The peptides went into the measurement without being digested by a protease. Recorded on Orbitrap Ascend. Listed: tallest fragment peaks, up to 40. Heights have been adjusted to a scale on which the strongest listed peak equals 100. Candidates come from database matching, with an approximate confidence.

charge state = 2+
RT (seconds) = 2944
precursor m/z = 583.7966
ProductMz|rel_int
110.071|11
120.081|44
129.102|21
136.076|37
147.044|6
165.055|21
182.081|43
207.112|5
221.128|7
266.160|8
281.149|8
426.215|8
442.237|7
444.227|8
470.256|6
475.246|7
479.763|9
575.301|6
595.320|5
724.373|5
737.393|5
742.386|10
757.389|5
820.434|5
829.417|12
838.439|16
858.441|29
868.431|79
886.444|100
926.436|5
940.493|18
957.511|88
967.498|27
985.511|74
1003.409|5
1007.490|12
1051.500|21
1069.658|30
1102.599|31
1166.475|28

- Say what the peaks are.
  110.071 (imm. H) | 120.081 (imm. F) | 136.076 (imm. Y) | 182.081 (y1+) | 266.160 (b2+) | 281.149 (y2+) | 595.320 (b5+) | 724.373 (b6-H2O+) | 742.386 (b6+) | 829.417 (b7+) | 858.441 (a8+) | 868.431 (b8-H2O+) | 886.444 (b8+) | 957.511 (a9+) | 967.498 (b9-H2O+) | 985.511 (b9+)

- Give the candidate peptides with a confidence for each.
  HKVETFSGVY (confidence 99%)

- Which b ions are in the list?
  b2, b5, b6, b7, b8 and b9.